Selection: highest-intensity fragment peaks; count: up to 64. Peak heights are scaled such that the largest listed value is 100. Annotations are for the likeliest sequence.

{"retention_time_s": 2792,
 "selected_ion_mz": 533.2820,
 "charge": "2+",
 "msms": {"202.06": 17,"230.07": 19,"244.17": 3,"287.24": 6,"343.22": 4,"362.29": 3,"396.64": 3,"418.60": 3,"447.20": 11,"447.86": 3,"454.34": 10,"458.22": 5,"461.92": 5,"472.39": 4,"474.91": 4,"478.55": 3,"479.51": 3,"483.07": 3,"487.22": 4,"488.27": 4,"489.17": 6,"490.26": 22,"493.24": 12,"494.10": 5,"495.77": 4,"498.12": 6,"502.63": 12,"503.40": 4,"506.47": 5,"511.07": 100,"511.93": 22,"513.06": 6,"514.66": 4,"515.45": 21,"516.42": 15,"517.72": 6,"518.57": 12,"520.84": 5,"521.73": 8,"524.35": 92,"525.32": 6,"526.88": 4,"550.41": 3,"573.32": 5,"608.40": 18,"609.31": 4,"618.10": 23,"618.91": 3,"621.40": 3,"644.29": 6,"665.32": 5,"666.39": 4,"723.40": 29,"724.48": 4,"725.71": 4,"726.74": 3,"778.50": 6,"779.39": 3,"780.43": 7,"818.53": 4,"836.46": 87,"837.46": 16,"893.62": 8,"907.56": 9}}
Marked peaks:
493.24  y4
608.40  y5
723.40  y6
836.46  y7
907.56  y8
454.34  y8^2
230.07  b2
343.22  b3
458.22  b4
573.32  b5
644.29  b6
818.53  y7-H2O
202.06  a2
524.35  parent-H2O^2
494.10  y4+i
609.31  y5+i
724.48  y6+i
837.46  y7+i
Rank 1: [+57.0215]-TALDDAFKK
Match probability: 80%

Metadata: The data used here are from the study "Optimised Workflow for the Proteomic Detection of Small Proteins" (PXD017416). organism=Bacillus subtilis subsp. subtilis str. 168. Sample conditions: strain: 168 trp+; material: cells; extract: Lys-C digest; method: LTQ Orbitrap Elite, CID. The fragmentation method was CID. MS2 resolution: low (0.5 m/z tolerance).